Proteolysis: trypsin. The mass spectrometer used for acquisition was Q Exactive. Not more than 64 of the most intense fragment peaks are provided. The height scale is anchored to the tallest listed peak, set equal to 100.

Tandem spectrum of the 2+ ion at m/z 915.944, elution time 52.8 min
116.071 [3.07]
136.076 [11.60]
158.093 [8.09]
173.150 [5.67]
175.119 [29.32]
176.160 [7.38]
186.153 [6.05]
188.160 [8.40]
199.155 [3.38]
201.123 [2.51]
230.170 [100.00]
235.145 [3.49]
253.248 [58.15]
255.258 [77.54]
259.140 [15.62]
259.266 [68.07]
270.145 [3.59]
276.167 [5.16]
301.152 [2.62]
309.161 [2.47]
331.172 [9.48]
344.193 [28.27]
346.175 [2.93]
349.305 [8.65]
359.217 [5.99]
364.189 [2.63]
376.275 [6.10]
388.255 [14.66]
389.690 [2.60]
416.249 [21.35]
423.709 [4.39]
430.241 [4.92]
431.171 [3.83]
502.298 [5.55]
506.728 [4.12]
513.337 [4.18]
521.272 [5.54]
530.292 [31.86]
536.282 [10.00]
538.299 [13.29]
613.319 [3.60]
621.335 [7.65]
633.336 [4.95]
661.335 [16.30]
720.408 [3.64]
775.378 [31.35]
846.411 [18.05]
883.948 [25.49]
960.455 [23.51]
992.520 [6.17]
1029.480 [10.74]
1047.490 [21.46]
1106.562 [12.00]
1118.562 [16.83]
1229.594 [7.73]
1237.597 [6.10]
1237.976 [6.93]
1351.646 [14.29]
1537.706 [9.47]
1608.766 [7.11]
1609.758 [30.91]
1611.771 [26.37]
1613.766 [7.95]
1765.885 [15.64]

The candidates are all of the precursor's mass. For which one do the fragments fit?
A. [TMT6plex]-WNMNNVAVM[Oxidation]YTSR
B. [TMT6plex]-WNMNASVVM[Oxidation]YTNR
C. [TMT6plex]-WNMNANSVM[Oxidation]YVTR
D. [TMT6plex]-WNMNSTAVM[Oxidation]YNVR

Answer: C

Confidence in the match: 99%
Peaks accounted for: 136.076 is Imm-Y; 158.093 is y1-NH3+; 175.119 is y1+; 230.170 is intact tag; 259.140 is y2-NH3+; 276.167 is y2+; 301.152 is internal NSV; 346.175 is internal YVT-H2O; 364.189 is internal YVT; 388.255 is a1+; 416.249 is b1+; 431.171 is internal NMNA; 502.298 is a2+; 521.272 is y4-NH3+; 530.292 is b2+; 538.299 is y4+; 621.335 is y5-CH4SO+; 633.336 is a3+; 661.335 is b3+; 720.408 is y6-CH4SO+; 775.378 is b4+; 846.411 is b5+; 883.948 is precursor-CH4SO++; 960.455 is b6+; 992.520 is y9-CH4SO+; 1029.480 is b7-H2O+; 1047.490 is b7+; 1106.562 is y10-CH4SO+; 1229.594 is b9-CH4SO+; 1237.597 is y11-CH4SO+; 1351.646 is y12-CH4SO+; 1537.706 is b11-H2O+